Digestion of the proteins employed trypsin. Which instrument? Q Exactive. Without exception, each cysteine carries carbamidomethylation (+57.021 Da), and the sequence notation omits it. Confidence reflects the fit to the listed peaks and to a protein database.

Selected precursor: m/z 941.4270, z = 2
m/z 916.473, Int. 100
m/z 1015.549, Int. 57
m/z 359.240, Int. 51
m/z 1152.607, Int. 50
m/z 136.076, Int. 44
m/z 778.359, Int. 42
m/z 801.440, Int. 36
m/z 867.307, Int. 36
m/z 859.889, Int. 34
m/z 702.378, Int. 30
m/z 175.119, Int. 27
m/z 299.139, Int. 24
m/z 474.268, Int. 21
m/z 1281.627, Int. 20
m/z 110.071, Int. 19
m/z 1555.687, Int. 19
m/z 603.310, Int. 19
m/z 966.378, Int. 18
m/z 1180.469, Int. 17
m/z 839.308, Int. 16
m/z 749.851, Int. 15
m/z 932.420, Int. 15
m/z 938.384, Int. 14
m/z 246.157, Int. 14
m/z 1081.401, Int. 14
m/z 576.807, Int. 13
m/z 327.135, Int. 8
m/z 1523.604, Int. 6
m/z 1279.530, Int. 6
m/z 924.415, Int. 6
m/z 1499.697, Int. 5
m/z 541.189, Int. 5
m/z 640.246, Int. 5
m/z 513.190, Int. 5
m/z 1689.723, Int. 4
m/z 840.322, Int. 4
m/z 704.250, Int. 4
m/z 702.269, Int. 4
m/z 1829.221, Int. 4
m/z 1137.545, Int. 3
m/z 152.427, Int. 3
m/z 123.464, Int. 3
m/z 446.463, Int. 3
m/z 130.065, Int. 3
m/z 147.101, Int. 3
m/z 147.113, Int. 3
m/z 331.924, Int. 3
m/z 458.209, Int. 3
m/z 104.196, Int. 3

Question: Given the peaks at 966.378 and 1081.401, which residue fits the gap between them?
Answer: The observed gap, 115.023, agrees with the residue mass of aspartate (D), 115.027.

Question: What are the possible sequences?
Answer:
  YYGGCEHVDVVEDIAR: 99%

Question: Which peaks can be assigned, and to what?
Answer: y8 at 916.473, y9 at 1015.549, y3 at 359.240, y10 at 1152.607, Imm-Y at 136.076, y14(2+) at 778.359, y7 at 801.440, b7 at 867.307, y15(2+) at 859.889, y6 at 702.378, y1 at 175.119, a2 at 299.139, y4 at 474.268, y11 at 1281.627, Imm-H at 110.071, y5 at 603.310, b8 at 966.378, b10 at 1180.469, a7 at 839.308, y13(2+) at 749.851, p-H2O(2+) at 932.420, a8 at 938.384, y2 at 246.157, b9 at 1081.401, y10(2+) at 576.807, b2 at 327.135, b13 at 1523.604, b11 at 1279.530, b15-H2O at 1689.723

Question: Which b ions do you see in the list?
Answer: b2, b7, b8, b9, b10, b11 and b13.